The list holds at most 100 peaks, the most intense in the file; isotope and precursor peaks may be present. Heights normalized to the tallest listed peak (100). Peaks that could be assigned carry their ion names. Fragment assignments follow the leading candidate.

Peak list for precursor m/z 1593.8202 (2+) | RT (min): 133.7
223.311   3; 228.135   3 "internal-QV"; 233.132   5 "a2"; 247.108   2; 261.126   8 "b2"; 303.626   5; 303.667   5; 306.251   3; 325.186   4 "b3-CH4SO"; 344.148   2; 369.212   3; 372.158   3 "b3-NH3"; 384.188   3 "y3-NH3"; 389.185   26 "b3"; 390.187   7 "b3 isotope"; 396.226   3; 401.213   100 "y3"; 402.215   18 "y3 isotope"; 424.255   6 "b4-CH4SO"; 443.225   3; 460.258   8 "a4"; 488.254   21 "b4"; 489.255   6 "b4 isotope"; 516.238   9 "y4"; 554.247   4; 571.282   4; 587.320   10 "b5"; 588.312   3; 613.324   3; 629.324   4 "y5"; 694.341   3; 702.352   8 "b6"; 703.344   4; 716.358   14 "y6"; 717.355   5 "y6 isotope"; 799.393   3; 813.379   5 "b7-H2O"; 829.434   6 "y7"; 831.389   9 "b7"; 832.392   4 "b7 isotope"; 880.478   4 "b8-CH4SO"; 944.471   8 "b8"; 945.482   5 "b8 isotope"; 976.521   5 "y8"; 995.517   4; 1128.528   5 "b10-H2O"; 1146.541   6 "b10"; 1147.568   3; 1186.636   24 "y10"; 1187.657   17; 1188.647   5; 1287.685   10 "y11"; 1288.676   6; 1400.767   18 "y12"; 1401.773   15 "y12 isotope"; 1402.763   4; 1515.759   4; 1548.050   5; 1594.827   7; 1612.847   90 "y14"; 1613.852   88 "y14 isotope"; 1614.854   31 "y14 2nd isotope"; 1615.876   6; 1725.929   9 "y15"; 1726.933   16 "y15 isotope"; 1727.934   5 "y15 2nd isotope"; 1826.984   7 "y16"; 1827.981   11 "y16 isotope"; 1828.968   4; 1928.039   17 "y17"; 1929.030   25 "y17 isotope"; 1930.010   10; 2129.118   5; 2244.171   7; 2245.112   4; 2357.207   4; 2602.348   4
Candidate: M(+15.99)IQVVDEIDSITTLPDLTPLFISIDPER
ID confidence: 99%
Matched intensity: 82%
Bond coverage: 21 of 27
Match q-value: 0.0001
Protein match: Protein SCO1 homolog, mitochondrial (SCO1, O75880)
Location: 180-207
Organism: Homo sapiens
Order not fixed by the main ion series: M1-I2, D9-S10, P15-D16, P19-L20, P26-R28

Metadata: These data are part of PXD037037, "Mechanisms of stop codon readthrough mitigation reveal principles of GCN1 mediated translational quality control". Species in the dataset: Caenorhabditis elegans and Homo sapiens. The digesting enzyme was trypsin. Spectra were recorded on Q Exactive HF using HCD fragmentation.